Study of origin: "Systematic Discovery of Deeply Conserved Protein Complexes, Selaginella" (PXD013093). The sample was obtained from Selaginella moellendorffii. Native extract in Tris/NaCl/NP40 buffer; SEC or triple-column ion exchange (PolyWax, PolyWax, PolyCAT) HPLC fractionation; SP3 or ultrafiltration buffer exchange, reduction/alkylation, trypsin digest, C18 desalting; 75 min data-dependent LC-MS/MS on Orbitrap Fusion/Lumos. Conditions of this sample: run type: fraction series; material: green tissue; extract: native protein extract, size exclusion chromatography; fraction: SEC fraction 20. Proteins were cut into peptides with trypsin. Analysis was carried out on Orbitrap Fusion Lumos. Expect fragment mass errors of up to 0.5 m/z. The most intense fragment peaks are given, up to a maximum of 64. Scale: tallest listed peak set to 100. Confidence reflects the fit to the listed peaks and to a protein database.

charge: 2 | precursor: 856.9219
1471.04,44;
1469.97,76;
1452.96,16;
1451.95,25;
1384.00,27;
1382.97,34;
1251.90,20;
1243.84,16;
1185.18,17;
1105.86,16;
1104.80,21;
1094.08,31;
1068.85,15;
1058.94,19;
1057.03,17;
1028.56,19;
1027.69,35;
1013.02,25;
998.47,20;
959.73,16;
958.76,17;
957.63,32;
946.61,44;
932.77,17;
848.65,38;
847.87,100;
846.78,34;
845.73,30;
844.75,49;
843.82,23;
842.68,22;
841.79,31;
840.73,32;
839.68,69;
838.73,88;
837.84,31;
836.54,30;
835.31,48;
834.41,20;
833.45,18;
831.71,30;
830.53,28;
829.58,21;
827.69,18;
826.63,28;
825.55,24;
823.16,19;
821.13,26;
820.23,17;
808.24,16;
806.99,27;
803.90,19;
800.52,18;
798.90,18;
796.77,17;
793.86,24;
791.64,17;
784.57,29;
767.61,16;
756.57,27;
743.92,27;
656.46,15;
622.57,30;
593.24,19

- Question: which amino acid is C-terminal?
  K, that is, lysine.

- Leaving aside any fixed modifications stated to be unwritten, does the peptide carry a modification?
  No modification to report.

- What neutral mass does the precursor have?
  It comes to 1711.829 Da, via (m/z − 1.00728) × 2.

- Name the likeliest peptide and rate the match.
  IIQDTDRDFFMSPK [firm]

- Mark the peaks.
  y10^2 622.57, y6 756.57, b7-NH3 825.55, parent-H2O^2 847.87, b8 957.63, b8 13C 958.76, y8 1027.69, y8 13C 1028.56, b9 1104.80, b9 13C 1105.86, y10 1243.84, b10 1251.90, b11 1382.97, b11 13C 1384.00, b12-H2O 1451.95, b12-H2O 13C 1452.96, b12 1469.97, b12 13C 1471.04

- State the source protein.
  ATP-dependent Clp protease proteolytic subunit (SELMODRAFT_57153, D8QXZ9), residues 198 to 211.

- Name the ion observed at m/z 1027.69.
  The m/z 1027.69 peak is y8, meaning the last 8 residues (RDFFMSPK), charge 1+.